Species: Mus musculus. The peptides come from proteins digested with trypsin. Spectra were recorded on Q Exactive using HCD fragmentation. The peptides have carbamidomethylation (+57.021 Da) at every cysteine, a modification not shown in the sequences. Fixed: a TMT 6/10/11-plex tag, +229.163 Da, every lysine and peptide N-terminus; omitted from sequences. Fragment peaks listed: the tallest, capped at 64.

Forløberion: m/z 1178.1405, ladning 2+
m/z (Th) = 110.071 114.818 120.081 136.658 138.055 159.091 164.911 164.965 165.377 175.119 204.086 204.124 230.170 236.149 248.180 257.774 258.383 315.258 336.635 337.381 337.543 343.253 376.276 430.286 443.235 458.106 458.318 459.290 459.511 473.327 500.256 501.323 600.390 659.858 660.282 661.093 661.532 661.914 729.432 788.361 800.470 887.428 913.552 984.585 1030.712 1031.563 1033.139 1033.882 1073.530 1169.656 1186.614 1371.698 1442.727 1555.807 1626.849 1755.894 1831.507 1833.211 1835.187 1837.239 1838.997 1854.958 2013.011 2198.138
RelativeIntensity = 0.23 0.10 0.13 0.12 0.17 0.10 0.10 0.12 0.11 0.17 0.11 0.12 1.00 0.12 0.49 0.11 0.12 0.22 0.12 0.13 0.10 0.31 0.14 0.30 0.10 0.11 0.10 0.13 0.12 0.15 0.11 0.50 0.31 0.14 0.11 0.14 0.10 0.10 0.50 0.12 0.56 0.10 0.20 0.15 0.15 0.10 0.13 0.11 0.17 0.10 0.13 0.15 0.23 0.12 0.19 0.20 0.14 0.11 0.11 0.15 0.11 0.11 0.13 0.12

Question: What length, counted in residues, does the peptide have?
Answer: It has 22 residues.

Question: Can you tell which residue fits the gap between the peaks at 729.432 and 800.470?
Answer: The observed gap, 71.038, agrees with the residue mass of alanine (A), 71.037.

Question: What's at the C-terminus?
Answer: Arginine, i.e. R.

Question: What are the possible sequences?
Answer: LSAVEAIANAISVVSSNGPGNR
Confidence: very strong, 99%

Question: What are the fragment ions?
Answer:
175.119  y(1)
230.170  cleaved tag
315.258  a(1)
343.253  b(1)
430.286  b(2)
443.235  y(4)
473.327  a(3)
500.256  y(5)
501.323  b(3)
600.390  b(4)
729.432  b(5)
788.361  y(8)
800.470  b(6)
887.428  y(9)
913.552  b(7)
984.585  b(8)
1073.530  y(11)
1186.614  y(12)
1371.698  y(14)
1442.727  y(15)
1555.807  y(16)
1626.849  y(17)
1755.894  y(18)
1838.997  b(17)-NH3
1854.958  y(19)